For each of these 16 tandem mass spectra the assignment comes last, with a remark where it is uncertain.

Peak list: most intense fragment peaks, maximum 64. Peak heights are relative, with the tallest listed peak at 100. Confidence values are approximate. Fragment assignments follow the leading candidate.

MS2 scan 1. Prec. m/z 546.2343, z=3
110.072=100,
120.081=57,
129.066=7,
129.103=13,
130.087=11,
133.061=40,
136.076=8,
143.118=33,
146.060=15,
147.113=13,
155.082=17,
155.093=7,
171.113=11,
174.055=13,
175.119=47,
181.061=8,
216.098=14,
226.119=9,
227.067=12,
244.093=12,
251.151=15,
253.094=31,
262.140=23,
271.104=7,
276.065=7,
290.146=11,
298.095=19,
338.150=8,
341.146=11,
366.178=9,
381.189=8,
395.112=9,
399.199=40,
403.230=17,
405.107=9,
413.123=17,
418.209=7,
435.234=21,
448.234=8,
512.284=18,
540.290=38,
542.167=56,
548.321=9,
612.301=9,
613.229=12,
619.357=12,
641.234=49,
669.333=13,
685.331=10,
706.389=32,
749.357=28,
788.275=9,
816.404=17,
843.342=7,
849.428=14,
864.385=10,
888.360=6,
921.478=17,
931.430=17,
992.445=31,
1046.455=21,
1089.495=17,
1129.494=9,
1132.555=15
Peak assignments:
| m/z | ion |
|---|---|
| 110.072 | imm(H) |
| 120.081 | imm(F) |
| 129.103 | y1-H2O |
| 130.087 | y1-NH3 |
| 147.113 | y1 |
| 262.140 | y2 |
| 298.095 | b2 |
| 366.178 | int(IHD) |
| 381.189 | y3-H2O |
| 395.112 | b3-H2O |
| 399.199 | y3 |
| 405.107 | int(C[Carbamidomethyl]DE) |
| 413.123 | b3 |
| 512.284 | y4 |
| 542.167 | b4 |
| 641.234 | b5 |
| 685.331 | y5-NH3 |
| 788.275 | b6 |
| 849.428 | y6 |
Peptide call: HC[Carbamidomethyl]DEVM[Oxidation]FW[Trp->Kynurenin]IHDK [fairly high]
Precursor mass error: +0.0 ppm | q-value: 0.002

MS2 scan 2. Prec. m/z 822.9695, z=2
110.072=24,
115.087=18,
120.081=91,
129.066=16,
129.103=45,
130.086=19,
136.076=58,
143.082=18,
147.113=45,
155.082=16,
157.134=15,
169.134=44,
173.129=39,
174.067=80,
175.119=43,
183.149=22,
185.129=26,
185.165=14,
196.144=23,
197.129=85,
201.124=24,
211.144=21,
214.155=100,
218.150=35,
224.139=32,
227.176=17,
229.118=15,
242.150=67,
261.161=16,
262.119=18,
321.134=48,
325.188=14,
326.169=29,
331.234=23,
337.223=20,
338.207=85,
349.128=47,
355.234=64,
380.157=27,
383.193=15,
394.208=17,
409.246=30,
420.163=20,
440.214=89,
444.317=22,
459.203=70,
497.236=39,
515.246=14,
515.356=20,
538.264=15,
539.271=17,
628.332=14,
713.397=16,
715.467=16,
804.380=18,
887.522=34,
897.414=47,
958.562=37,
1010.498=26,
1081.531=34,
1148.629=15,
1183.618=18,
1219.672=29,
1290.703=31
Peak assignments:
| m/z | ion |
|---|---|
| 129.103 | y1-H2O |
| 130.086 | y1-NH3 |
| 147.113 | y1 |
| 201.124 | y2-NH3 |
| 214.155 | a2 |
| 218.150 | y2 |
| 224.139 | b2-H2O |
| 242.150 | b2 |
| 331.234 | y3 |
| 337.223 | b3-H2O |
| 338.207 | b3-NH3 |
| 355.234 | b3 |
| 409.246 | b4-NH3 |
| 444.317 | y4 |
| 515.356 | y5 |
| 715.467 | y7 |
| 887.522 | y9 |
| 958.562 | y10 |
| 1148.629 | y11 |
| 1183.618 | b12-H2O |
| 1219.672 | y12 |
| 1290.703 | y13 |
Peptide call: QLLAAW[Trp->Kynurenin]AGDSLALLAK [fairly high]
Precursor mass error: -0.1 ppm | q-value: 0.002

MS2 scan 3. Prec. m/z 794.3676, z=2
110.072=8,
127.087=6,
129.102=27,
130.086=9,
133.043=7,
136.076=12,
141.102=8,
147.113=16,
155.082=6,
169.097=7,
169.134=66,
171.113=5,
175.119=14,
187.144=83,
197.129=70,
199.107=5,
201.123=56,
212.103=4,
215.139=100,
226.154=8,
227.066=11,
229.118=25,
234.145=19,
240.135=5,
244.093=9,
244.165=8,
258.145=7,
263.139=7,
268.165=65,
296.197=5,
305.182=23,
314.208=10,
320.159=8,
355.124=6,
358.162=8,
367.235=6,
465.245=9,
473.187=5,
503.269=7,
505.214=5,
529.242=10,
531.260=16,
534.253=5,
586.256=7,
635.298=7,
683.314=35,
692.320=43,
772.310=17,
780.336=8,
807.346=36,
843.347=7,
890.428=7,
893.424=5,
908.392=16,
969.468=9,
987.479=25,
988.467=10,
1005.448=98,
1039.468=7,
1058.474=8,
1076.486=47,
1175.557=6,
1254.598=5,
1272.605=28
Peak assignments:
| m/z | ion |
|---|---|
| 129.102 | y1-H2O |
| 130.086 | y1-NH3 |
| 147.113 | y1 |
| 201.123 | a2 |
| 229.118 | b2 |
| 305.182 | y3 |
| 358.162 | b3 |
| 473.187 | b4 |
| 890.428 | y8 |
| 969.468 | y9-H2O |
| 987.479 | y9 |
Peptide call: DIEDQPGPNVW[Dioxidation]GTK [very low]

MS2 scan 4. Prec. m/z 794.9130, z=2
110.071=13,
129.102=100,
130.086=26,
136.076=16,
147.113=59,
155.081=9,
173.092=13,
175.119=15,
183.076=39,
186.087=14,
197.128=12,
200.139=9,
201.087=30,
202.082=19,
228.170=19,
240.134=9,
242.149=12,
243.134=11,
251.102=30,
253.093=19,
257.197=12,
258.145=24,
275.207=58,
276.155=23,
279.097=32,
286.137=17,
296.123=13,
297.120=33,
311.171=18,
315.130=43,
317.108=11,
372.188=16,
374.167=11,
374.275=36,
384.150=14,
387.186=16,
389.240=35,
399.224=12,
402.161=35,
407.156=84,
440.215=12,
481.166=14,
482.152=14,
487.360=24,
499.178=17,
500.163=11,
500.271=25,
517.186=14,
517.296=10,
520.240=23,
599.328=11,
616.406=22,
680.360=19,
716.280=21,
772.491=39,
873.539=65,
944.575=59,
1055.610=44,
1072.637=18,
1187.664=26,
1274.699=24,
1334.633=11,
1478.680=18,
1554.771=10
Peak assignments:
| m/z | ion |
|---|---|
| 129.102 | y1-H2O |
| 130.086 | y1-NH3 |
| 147.113 | y1 |
| 173.092 | a2 |
| 183.076 | b2-H2O |
| 186.087 | int(AN) |
| 201.087 | b2 |
| 202.082 | int(NS) |
| 228.170 | int(VK) |
| 240.134 | int(TGV-H2O) |
| 243.134 | int(EI) |
| 257.197 | y2-H2O |
| 258.145 | int(TGV) |
| 275.207 | y2 |
| 286.137 | int(GVE) |
| 297.120 | b3-H2O |
| 315.130 | b3 |
| 317.108 | int(NSD) |
| 374.167 | a4 |
| 374.275 | y3 |
| 384.150 | b4-H2O |
| 387.186 | int(TGVE) |
| 399.224 | int(GVEI) |
| 402.161 | b4 |
| 487.360 | y4 |
| 499.178 | b5-H2O |
| 500.163 | b5-NH3 |
| 517.186 | b5 |
| 616.406 | y5 |
| 716.280 | b7 |
| 772.491 | y7 |
| 873.539 | y8 |
| 944.575 | y9 |
| 1055.610 | y10-NH3 |
| 1072.637 | y10 |
| 1187.664 | y11 |
| 1274.699 | y12 |
Peptide call: [Formyl]-TANSDQATGVEIVKK [fairly high]
Precursor mass error: +0.6 ppm | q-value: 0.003

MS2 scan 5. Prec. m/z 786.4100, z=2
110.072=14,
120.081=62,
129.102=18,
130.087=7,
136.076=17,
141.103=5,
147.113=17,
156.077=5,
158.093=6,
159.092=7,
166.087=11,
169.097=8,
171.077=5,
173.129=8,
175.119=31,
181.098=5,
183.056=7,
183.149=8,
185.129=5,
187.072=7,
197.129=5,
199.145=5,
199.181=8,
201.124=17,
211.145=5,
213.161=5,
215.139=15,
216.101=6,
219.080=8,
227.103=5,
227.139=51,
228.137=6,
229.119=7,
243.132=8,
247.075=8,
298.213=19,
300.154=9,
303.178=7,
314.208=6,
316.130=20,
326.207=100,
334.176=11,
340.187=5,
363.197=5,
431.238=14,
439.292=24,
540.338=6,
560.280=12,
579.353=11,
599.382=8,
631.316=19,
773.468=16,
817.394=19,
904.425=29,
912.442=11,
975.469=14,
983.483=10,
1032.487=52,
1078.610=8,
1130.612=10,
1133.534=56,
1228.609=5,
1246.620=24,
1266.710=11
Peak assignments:
| m/z | ion |
|---|---|
| 158.093 | y1-NH3 |
| 159.092 | imm(W) |
| 175.119 | y1 |
| 197.129 | int(LT-H2O) |
| 199.145 | a2 |
| 213.161 | int(VL) |
| 215.139 | int(LT) |
| 227.139 | b2 |
| 298.213 | a3 |
| 303.178 | y2 |
| 314.208 | int(VLT) |
| 326.207 | b3 |
| 431.238 | y3 |
| 439.292 | b4 |
| 540.338 | b5 |
| 560.280 | y4 |
| 579.353 | b6-H2O |
| 631.316 | y5 |
| 817.394 | y6 |
| 904.425 | y7 |
| 975.469 | y8 |
| 1032.487 | y9 |
| 1133.534 | y10 |
| 1228.609 | y11-H2O |
| 1246.620 | y11 |
Peptide call: [Formyl]-VVVLTGASWAEQQR [fairly high]
Precursor mass error: -3.1 ppm | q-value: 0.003

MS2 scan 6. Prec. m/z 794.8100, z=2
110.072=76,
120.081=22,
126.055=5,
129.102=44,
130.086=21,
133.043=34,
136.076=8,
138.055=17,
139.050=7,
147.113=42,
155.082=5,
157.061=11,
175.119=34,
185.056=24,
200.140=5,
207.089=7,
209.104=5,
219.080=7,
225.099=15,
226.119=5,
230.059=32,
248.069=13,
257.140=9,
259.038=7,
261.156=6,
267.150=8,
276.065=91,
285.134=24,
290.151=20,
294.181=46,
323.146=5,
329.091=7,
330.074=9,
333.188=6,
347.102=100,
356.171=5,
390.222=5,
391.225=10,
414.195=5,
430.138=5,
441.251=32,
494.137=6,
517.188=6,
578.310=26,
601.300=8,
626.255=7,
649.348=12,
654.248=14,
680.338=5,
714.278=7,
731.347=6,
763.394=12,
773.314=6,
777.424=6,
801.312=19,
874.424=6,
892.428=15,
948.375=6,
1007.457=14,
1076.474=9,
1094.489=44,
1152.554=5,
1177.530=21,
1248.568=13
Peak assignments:
| m/z | ion |
|---|---|
| 110.072 | imm(H) |
| 120.081 | imm(F) |
| 129.102 | y1-H2O |
| 130.086 | y1-NH3 |
| 133.043 | a1 |
| 147.113 | y1 |
| 209.104 | int(AH) |
| 219.080 | int(AM[Oxidation]) |
| 248.069 | a2 |
| 257.140 | int(HF-CO) |
| 276.065 | b2 |
| 285.134 | int(HF) |
| 294.181 | y2 |
| 323.146 | int(NAH) |
| 329.091 | b3-H2O |
| 347.102 | b3 |
| 356.171 | int(AHF) |
| 430.138 | b4-CH4SO |
| 441.251 | y3 |
| 494.137 | b4 |
| 578.310 | y4 |
| 649.348 | y5 |
| 763.394 | y6 |
| 874.424 | y7-H2O |
| 892.428 | y7 |
| 1007.457 | y8 |
| 1076.474 | y9-H2O |
| 1094.489 | y9 |
| 1177.530 | y10-CH4SO |
| 1248.568 | y11-CH4SO |
Peptide call: C[Carbamidomethyl]DAM[Oxidation]SDENAHFFK selected as M+1 [fairly high]
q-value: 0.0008

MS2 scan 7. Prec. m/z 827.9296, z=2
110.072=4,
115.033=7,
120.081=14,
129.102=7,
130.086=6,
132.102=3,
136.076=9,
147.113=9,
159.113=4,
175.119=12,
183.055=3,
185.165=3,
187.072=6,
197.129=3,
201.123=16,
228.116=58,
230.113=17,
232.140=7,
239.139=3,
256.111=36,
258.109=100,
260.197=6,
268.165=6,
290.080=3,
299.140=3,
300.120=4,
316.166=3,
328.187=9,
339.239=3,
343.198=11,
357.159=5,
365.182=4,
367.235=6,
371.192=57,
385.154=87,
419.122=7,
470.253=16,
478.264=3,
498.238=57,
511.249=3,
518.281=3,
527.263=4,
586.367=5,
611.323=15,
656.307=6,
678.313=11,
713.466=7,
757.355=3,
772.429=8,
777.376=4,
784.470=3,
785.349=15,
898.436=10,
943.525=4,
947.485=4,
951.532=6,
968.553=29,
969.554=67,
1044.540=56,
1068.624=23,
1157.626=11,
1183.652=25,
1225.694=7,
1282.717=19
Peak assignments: none
Peptide call: unidentified

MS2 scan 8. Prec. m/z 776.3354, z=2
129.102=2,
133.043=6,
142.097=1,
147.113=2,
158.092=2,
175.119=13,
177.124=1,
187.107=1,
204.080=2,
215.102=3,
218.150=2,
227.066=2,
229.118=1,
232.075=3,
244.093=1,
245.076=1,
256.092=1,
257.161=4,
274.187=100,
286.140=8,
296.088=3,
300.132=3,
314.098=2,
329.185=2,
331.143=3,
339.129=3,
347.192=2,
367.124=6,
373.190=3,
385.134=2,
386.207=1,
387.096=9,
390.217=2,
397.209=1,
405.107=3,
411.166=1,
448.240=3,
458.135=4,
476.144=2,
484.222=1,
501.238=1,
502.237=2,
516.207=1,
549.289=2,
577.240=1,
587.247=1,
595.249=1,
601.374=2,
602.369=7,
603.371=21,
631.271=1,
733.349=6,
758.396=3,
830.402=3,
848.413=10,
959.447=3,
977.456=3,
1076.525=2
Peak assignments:
| m/z | ion |
|---|---|
| 129.102 | y1-H2O |
| 133.043 | imm(C(cam)) |
| 147.113 | y1 |
| 218.150 | y2 |
| 227.066 | b2-H2O |
| 245.076 | b2 |
| 329.185 | y3-H2O |
| 331.143 | int(C[Carbamidomethyl]AV) |
| 347.192 | y3 |
| 387.096 | b3-H2O |
| 397.209 | int(AVEP) |
| 405.107 | b3 |
| 448.240 | y4 |
| 458.135 | b4-H2O |
| 476.144 | b4 |
| 549.289 | y5 |
| 631.271 | int(PW[Oxidation]TTE) |
| 733.349 | y6-H2O |
| 830.402 | y7-H2O |
| 848.413 | y7 |
| 959.447 | y8-H2O |
| 977.456 | y8 |
| 1076.525 | y9 |
Peptide call: EDC[Carbamidomethyl]AVEPW[Oxidation]TTEAK [medium]

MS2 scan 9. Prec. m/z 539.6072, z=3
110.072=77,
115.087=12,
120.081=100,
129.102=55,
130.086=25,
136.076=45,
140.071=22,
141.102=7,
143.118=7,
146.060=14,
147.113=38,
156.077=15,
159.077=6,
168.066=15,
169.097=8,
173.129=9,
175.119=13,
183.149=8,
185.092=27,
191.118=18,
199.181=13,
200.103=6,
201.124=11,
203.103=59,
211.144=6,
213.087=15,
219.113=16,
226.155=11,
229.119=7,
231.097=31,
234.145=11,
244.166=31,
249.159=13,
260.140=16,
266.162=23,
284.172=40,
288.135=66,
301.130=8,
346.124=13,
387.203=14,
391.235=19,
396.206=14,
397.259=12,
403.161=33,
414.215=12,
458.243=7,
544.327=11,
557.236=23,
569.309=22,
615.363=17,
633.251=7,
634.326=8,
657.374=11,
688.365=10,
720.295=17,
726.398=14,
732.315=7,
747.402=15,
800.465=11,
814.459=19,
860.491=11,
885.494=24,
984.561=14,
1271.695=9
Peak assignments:
| m/z | ion |
|---|---|
| 110.072 | imm(H) |
| 120.081 | imm(F) |
| 129.102 | y1-H2O |
| 130.086 | y1-NH3 |
| 147.113 | y1 |
| 191.118 | int(AF-CO) |
| 200.103 | int(AQ) |
| 203.103 | a2 |
| 213.087 | b2-H2O |
| 219.113 | int(AF) |
| 231.097 | b2 |
| 260.140 | int(PW[Trp->Kynurenin]-CO) |
| 266.162 | y2-H2O |
| 284.172 | y2 |
| 288.135 | int(PW[Trp->Kynurenin]) |
| 346.124 | b3 |
| 387.203 | int(PW[Trp->Kynurenin]V) |
| 397.259 | y3 |
| 403.161 | int(DPW[Trp->Kynurenin]) |
| 458.243 | int(PW[Trp->Kynurenin]VA) |
| 544.327 | y4 |
| 615.363 | y5 |
| 633.251 | b5 |
| 726.398 | y6-NH3 |
| 732.315 | b6 |
| 814.459 | y7 |
| 885.494 | y8 |
| 984.561 | y9 |
| 1271.695 | y11 |
Peptide call: TEDPW[Trp->Kynurenin]VAAQAFIHK [fairly high]
Precursor mass error: +0.2 ppm | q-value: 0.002

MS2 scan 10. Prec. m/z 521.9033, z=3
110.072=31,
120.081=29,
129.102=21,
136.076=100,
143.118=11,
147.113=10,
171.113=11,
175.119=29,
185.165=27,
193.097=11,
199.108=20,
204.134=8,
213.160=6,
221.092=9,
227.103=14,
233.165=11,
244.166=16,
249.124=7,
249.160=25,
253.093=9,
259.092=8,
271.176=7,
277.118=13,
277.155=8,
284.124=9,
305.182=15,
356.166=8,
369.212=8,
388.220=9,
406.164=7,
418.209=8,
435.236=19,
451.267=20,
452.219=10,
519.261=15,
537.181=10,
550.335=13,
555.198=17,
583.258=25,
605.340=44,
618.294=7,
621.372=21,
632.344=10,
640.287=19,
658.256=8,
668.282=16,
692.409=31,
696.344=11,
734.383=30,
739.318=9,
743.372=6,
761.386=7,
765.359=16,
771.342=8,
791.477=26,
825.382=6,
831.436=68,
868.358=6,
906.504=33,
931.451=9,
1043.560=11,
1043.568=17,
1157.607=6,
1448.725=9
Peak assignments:
| m/z | ion |
|---|---|
| 110.072 | imm(H) |
| 129.102 | y1-H2O |
| 147.113 | y1 |
| 204.134 | y2 |
| 305.182 | y3 |
| 388.220 | y4-CH4SO |
| 452.219 | y4 |
| 519.261 | y5-CH4SO |
| 555.198 | b5 |
| 583.258 | y5 |
| 632.344 | y6-CH4SO |
| 640.287 | a6 |
| 668.282 | b6 |
| 696.344 | y6 |
| 739.318 | b7 |
| 761.386 | y7-CH4SO |
| 825.382 | y7 |
| 868.358 | b8 |
Peptide call: EAHGC[Carbamidomethyl]LAELMM[Oxidation]TGK [fairly high]; alternatively EAHGC[Carbamidomethyl]LAELM[Oxidation]MTGK [very low]
Same sequence; the site is what is uncertain.
Precursor mass error: -0.7 ppm | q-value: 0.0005

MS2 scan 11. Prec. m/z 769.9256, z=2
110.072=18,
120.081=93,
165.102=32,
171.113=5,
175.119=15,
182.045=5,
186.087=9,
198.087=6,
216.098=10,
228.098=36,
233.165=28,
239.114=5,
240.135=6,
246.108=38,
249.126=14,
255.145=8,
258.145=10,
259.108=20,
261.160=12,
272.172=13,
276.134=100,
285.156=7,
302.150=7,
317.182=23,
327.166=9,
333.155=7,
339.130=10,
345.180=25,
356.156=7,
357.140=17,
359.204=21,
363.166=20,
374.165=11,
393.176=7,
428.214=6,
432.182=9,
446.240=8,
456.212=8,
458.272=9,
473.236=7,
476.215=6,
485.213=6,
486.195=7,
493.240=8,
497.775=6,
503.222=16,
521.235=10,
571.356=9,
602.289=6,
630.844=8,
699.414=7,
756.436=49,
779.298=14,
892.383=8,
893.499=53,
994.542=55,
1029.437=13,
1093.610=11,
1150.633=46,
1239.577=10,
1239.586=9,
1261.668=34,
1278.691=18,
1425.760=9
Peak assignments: none
Peptide call: unknown

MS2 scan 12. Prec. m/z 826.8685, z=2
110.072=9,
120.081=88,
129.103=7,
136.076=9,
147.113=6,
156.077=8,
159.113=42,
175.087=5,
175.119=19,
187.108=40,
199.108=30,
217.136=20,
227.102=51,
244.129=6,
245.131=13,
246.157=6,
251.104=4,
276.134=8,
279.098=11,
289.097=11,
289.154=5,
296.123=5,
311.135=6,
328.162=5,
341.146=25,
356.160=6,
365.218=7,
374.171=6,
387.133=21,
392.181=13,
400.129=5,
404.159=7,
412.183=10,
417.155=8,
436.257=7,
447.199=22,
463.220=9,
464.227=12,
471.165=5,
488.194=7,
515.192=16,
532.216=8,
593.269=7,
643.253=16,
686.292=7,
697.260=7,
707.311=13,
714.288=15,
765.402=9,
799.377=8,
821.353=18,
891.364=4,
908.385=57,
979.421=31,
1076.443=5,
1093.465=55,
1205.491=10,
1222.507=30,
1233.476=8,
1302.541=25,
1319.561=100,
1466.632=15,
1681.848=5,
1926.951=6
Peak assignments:
| m/z | ion |
|---|---|
| 120.081 | imm(F) |
| 159.113 | a2 |
| 175.119 | y1 |
| 187.108 | b2 |
| 199.108 | int(PE-CO) |
| 217.136 | int(FP-CO) |
| 227.102 | int(PE) |
| 245.131 | int(FP) |
| 246.157 | y2 |
| 341.146 | int(PEN) |
| 356.160 | int(FPE-H2O) |
| 374.171 | int(FPE) |
| 412.183 | int(PENA) |
| 447.199 | y3-NH3 |
| 464.227 | y3 |
| 593.269 | y4 |
| 707.311 | y5 |
| 821.353 | y6 |
| 891.364 | y7-NH3 |
| 908.385 | y7 |
| 979.421 | y8 |
| 1076.443 | y9-NH3 |
| 1093.465 | y9 |
| 1205.491 | y10-NH3 |
| 1222.507 | y10 |
| 1302.541 | y11-NH3 |
| 1319.561 | y11 |
| 1466.632 | y12 |
Peptide call: SVFPENASNNEW[Dioxidation]AR [fairly high]
Precursor mass error: -0.1 ppm | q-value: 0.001

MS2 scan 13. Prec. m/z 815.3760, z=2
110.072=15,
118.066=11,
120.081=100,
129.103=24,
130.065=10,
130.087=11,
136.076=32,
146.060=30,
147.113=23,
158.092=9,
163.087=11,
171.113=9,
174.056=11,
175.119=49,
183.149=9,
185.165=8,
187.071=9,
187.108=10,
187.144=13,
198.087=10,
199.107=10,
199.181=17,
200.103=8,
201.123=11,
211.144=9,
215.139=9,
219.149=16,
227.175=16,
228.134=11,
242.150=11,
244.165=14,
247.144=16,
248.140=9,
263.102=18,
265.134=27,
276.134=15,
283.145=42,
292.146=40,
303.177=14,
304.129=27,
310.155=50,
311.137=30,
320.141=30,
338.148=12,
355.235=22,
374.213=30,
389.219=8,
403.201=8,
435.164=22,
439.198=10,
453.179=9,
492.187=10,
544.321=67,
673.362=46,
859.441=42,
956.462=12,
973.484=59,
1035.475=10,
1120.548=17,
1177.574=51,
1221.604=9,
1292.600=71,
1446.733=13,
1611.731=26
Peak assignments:
| m/z | ion |
|---|---|
| 120.081 | imm(F) |
| 158.092 | y1-NH3 |
| 163.087 | a1 |
| 171.113 | int(GL) |
| 175.119 | y1 |
| 187.071 | int(EG) |
| 200.103 | int(AQ) |
| 242.150 | int(GLA) |
| 263.102 | int(FD) |
| 303.177 | y2 |
| 310.155 | a2 |
| 320.141 | b2-H2O |
| 338.148 | b2 |
| 374.213 | y3 |
| 435.164 | b3-H2O |
| 453.179 | b3 |
| 492.187 | b4-H2O |
| 544.321 | y5 |
| 673.362 | y6 |
| 859.441 | y7 |
| 956.462 | y8-NH3 |
| 973.484 | y8 |
| 1120.548 | y9 |
| 1177.574 | y10 |
| 1292.600 | y11 |
Peptide call: W[Trp->Kynurenin]FDGFNWEGLAQR [fairly high]
Precursor mass error: +0.2 ppm | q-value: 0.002

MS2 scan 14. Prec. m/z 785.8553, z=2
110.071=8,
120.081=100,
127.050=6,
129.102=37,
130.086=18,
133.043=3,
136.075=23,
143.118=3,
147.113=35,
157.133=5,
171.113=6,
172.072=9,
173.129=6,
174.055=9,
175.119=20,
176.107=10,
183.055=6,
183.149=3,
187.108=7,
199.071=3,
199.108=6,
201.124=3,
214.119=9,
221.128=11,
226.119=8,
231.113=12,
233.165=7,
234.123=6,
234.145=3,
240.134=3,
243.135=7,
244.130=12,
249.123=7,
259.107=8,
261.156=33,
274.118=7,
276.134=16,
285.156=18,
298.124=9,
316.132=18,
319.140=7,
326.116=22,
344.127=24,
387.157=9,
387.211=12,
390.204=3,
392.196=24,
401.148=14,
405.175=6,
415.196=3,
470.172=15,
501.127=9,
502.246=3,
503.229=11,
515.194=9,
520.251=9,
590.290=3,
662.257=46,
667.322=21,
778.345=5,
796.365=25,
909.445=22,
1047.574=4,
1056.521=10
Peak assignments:
| m/z | ion |
|---|---|
| 120.081 | imm(F) |
| 129.102 | y1-H2O |
| 130.086 | y1-NH3 |
| 143.118 | int(IG-CO) |
| 147.113 | y1 |
| 171.113 | int(IG) |
| 172.072 | int(GN) |
| 173.129 | int(SI-CO) |
| 201.124 | int(SI) |
| 243.135 | int(LE) |
| 244.130 | y2-NH3 |
| 261.156 | y2 |
| 276.134 | int(FQ) |
| 285.156 | int(IGN) |
| 316.132 | a3 |
| 319.140 | int(GNF) |
| 326.116 | b3-H2O |
| 344.127 | b3 |
| 390.204 | int(FLE) |
| 392.196 | y3 |
| 401.148 | b4 |
| 405.175 | int(EFQ) |
| 502.246 | y4-H2O |
| 503.229 | y4-NH3 |
| 515.194 | b5 |
| 520.251 | y4 |
| 662.257 | b6 |
| 667.322 | y5 |
| 796.365 | y6 |
| 909.445 | y7 |
| 1056.521 | y8 |
Peptide call: C[Pyro-carbamidomethyl]SIGNFLEFQMNK [medium]

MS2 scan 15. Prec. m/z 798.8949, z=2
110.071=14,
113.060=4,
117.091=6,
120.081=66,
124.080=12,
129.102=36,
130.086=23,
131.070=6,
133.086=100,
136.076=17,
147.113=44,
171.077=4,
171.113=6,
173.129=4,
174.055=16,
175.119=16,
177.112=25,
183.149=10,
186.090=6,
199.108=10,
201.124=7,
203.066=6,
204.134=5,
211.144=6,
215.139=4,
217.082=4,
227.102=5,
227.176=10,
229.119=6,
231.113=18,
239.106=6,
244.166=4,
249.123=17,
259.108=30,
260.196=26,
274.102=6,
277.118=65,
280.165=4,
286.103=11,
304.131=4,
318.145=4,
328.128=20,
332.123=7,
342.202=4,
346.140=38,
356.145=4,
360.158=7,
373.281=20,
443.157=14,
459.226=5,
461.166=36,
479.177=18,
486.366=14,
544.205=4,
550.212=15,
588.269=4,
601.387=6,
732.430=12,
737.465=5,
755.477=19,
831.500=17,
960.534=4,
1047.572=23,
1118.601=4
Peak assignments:
| m/z | ion |
|---|---|
| 120.081 | imm(F) |
| 129.102 | y1-H2O |
| 130.086 | y1-NH3 |
| 147.113 | y1 |
| 201.124 | int(EV-CO) |
| 203.066 | int(SD) |
| 217.082 | int(SE) |
| 227.176 | int(LL) |
| 229.119 | int(EV) |
| 249.123 | a2 |
| 259.108 | b2-H2O |
| 260.196 | y2 |
| 274.102 | int(SDA) |
| 277.118 | b2 |
| 342.202 | int(DLL) |
| 346.140 | b3-H2O |
| 360.158 | int(EVM) |
| 373.281 | y3 |
| 459.226 | int(VMDL) |
| 461.166 | b4-H2O |
| 479.177 | b4 |
| 486.366 | y4 |
| 550.212 | b5 |
| 601.387 | y5 |
| 732.430 | y6 |
| 831.500 | y7 |
| 960.534 | y8 |
| 1047.572 | y9 |
| 1118.601 | y10 |
Peptide call: [Formyl]-FTSDASEVMDLLLK [fairly high]
Precursor mass error: -0.0 ppm | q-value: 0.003

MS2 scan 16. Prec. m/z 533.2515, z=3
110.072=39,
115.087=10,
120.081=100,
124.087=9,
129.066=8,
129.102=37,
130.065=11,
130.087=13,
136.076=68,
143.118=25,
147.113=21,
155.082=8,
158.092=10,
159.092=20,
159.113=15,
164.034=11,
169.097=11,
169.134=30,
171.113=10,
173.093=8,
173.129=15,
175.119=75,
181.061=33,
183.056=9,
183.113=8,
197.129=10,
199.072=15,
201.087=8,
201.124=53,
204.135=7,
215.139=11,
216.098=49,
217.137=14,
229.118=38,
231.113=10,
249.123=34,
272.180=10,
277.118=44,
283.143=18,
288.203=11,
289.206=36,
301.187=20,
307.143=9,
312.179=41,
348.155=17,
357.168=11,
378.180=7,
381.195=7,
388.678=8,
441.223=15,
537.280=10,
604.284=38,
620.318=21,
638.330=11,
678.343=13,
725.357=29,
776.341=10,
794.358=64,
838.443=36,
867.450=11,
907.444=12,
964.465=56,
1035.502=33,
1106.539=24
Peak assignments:
| m/z | ion |
|---|---|
| 110.072 | imm(H) |
| 120.081 | imm(F) |
| 129.066 | int(AG) |
| 136.076 | imm(Y) |
| 143.118 | int(GI-CO) |
| 158.092 | y1-NH3 |
| 159.092 | imm(W) |
| 171.113 | int(GI) |
| 173.093 | int(EA-CO) |
| 175.119 | y1 |
| 199.072 | b2-NH3 |
| 201.087 | int(EA) |
| 216.098 | b2 |
| 249.123 | int(FE-CO) |
| 277.118 | int(FE) |
| 312.179 | y2 |
| 348.155 | int(FEA) |
| 388.678 | y5-H2O^2+ |
| 441.223 | y3 |
| 604.284 | y4 |
| 776.341 | y5-H2O |
| 794.358 | y5 |
| 907.444 | y6 |
| 964.465 | y7 |
| 1035.502 | y8 |
| 1106.539 | y9 |
Peptide call: SQFEAAGIW[Trp->Kynurenin]YEHR [fairly high]
Precursor mass error: +0.4 ppm | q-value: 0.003

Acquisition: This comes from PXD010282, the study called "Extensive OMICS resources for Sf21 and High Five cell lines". Species in the dataset: Spodoptera frugiperda and Trichoplusia ni. Digestion of the proteins employed trypsin. These are deconvoluted peaks, so an ion of higher charge, the precursor included, can appear at its 1+ m/z.